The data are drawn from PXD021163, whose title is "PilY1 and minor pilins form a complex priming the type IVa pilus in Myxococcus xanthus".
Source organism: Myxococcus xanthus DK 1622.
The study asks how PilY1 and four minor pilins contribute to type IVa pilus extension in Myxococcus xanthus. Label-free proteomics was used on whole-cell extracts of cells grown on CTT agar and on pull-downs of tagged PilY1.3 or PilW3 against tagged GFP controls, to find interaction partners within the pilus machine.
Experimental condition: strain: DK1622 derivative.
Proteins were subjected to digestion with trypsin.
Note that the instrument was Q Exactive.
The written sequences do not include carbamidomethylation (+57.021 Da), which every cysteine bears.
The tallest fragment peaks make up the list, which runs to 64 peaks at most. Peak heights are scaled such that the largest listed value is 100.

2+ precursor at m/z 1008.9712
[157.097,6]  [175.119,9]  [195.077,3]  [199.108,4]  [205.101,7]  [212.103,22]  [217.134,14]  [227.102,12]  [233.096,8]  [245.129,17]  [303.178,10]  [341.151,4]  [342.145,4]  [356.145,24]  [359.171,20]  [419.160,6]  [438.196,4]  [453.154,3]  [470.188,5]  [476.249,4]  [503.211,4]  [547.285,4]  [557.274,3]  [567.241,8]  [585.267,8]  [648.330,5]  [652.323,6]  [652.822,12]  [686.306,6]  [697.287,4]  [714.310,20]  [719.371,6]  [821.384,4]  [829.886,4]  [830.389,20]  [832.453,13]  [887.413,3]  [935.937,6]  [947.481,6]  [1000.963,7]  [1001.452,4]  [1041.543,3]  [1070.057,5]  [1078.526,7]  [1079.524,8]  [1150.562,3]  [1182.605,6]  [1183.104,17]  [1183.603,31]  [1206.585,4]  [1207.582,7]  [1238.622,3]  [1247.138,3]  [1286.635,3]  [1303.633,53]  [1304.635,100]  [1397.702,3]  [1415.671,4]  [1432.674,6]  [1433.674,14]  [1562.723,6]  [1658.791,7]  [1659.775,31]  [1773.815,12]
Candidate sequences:
#1 FPNPEEPGAMDLATATAER [99%]
Mods: none
Formula: C86H133N23O31S
Precursor error: +1.0 ppm
Explained intensity: 40%
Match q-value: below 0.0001
Species: Myxococcus xanthus
Peaks accounted for: y1 +R = 175.119 | y4 +TAE = 476.249 | y5 +A = 547.285 | y6 +T = 648.330 | y7 +A = 719.371 | y8 +L = 832.453 | y9 +D = 947.481 | y10 +M = 1078.526 | y12 +GA = 1206.585 | y13 +P = 1303.633 | y13++ = 652.323 | y14 +E = 1432.674 | y16++ +PE = 829.886 | b2 +FP = 245.129 | b3 +N = 359.171 | b5 +PE = 585.267 | b6 +E = 714.310 | y16-NH3++ = 821.384 | b3-NH3 = 342.145 | b6-NH3 = 697.287 | a2 = 217.134 | a5 = 557.274 | int. PEE = 356.145 | int. PNPE = 438.196 | int. NPEE = 470.188 | int. PNPEE = 567.241 | y10 isotope = 1079.524